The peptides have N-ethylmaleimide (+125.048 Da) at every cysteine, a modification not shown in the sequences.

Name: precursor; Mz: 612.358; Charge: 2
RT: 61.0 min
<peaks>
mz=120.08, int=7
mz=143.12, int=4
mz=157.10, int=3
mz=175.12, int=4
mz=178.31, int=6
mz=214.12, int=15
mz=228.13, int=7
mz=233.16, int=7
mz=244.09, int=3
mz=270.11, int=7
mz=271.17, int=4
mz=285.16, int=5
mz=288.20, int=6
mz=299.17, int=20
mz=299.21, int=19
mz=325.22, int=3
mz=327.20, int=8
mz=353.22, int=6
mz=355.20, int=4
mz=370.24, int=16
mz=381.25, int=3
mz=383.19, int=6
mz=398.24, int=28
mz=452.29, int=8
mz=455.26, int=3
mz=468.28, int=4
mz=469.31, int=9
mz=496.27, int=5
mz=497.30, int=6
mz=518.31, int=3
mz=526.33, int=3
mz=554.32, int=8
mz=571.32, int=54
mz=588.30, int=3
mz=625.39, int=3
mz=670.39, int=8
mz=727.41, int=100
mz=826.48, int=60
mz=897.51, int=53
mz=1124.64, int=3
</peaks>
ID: VGGLAVGVPGELR (99%)
Elemental formula: C54H94N16O16 | Backbone bonds with an ion: 10 of 12 | Stretches of unproven order: P9-E11
Ions assigned:
<peaks>
mz=120.08, int=7, label=n/a
mz=143.12, int=4, label=n/a
mz=157.10, int=3, label=b2
mz=175.12, int=4, label=y1
mz=178.31, int=6, label=n/a
mz=214.12, int=15, label=b3
mz=228.13, int=7, label=internal GGL
mz=233.16, int=7, label=n/a
mz=244.09, int=3, label=n/a
mz=270.11, int=7, label=n/a
mz=271.17, int=4, label=y2-NH3
mz=285.16, int=5, label=n/a
mz=288.20, int=6, label=y2
mz=299.17, int=20, label=internal GGLA
mz=299.21, int=19, label=a4
mz=325.22, int=3, label=n/a
mz=327.20, int=8, label=b4
mz=353.22, int=6, label=internal VGVP
mz=355.20, int=4, label=n/a
mz=370.24, int=16, label=a5
mz=381.25, int=3, label=n/a
mz=383.19, int=6, label=internal VPGE
mz=398.24, int=28, label=b5
mz=452.29, int=8, label=n/a
mz=455.26, int=3, label=n/a
mz=468.28, int=4, label=n/a
mz=469.31, int=9, label=a6
mz=496.27, int=5, label=n/a
mz=497.30, int=6, label=b6
mz=518.31, int=3, label=n/a
mz=526.33, int=3, label=a7
mz=554.32, int=8, label=b7
mz=571.32, int=54, label=y5
mz=588.30, int=3, label=n/a
mz=625.39, int=3, label=n/a
mz=670.39, int=8, label=y6
mz=727.41, int=100, label=y7
mz=826.48, int=60, label=y8
mz=897.51, int=53, label=y9
mz=1124.64, int=3, label=y12
</peaks>

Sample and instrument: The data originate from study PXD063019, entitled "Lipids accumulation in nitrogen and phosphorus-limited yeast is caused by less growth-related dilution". Organisms in this study: Yarrowia lipolytica and Rhodotorula toruloides. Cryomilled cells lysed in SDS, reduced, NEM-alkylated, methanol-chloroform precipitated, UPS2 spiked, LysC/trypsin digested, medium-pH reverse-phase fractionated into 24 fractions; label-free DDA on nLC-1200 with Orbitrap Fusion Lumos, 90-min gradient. Conditions of this sample: strain: IFO0880; material: cells; method: label-free data-dependent acquisition, Orbitrap Fusion Lumos. Digested with trypsin. Fragment ions were generated by HCD.